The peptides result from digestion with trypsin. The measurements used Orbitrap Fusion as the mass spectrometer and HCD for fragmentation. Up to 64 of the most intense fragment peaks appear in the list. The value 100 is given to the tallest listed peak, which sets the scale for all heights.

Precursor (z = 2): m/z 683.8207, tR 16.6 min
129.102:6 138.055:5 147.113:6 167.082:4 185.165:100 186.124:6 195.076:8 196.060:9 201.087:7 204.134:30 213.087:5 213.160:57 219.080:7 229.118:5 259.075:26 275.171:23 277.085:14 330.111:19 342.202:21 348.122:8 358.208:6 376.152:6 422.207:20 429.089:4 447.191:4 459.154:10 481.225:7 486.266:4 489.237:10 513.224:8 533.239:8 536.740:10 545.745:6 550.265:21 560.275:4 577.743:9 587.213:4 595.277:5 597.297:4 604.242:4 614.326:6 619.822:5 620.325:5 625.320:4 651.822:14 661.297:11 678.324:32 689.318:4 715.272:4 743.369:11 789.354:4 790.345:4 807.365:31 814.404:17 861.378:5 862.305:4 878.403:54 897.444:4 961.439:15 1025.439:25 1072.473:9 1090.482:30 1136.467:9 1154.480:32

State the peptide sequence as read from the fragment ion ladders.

Precursor m/z = 683.8207, charge = 2+, neutral mass = 1365.627 Da.

y series | from C-terminus | start H2O + H+ (19.018):
y1 147.113: +128.095 = K
y2 204.134: +57.021 = G
y3 275.171: +71.037 = A
y4 422.207: +147.036 = M(+15.99)
y5 550.265: +128.058 = Q
y6 678.324: +128.059 = Q
y7 807.365: +129.041 = E
y8 878.403: +71.038 = A
y9 1025.439: +147.036 = M(+15.99)
y10 1154.480: +129.041 = E
How far from the last y ion to MH+? 212.15 = a gap consistent with L/I + V

b ions, from the N-terminus, starting at a proton (1.007):
b2 213.160: +212.153 = a gap consistent with L/I + V
b3 342.202: +129.042 = E
b4 489.237: +147.035 = M(+15.99)
b5 560.275: +71.038 = A
b6 689.318: +129.043 = E

These singly charged ions give only part of the sequence: {212.153}EM(ox)AEQQM(ox)AGK.

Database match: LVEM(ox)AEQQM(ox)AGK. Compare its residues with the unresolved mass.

212.153: LV, 212.152 by calculation
Its calculated mass is 1365.627 Da, and the precursor gives 1365.627.

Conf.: confident, 99%
Peak annotations:
185.165  a(2)
213.160  b(2)
878.403  y(8)
1154.480  y(10)
678.324  y(6)
807.365  y(7)
1090.482  y(10)-64
204.134  y(2)
259.075  int EM(ox)-18
1025.439  y(9)
275.171  y(3)
342.202  b(3)
550.265  y(5)
422.207  y(4)
330.111  int EM(ox)A-18
814.404  y(8)-64
961.439  y(9)-64
277.085  int EM(ox)
651.822  p-64^2+
661.297  y(6)-17
743.369  y(7)-64
489.237  b(4)
577.743  y(10)^2+
1136.467  y(10)-18
348.122  int EM(ox)A
513.224  y(9)^2+
533.239  y(5)-17
481.225  y(9)-64^2+
201.087  int AE
219.080  int M(ox)A
147.113  y(1)
129.102  y(1)-18
545.745  y(10)-64^2+
614.326  y(6)-64
186.124  y(2)-18
358.208  y(4)-64
376.152  int VEM(ox)
861.378  y(8)-17
229.118  int VE
789.354  y(7)-18
560.275  b(5)
790.345  y(7)-17
486.266  y(5)-64
625.320  b(6)-64
447.191  int VEM(ox)A
689.318  b(6)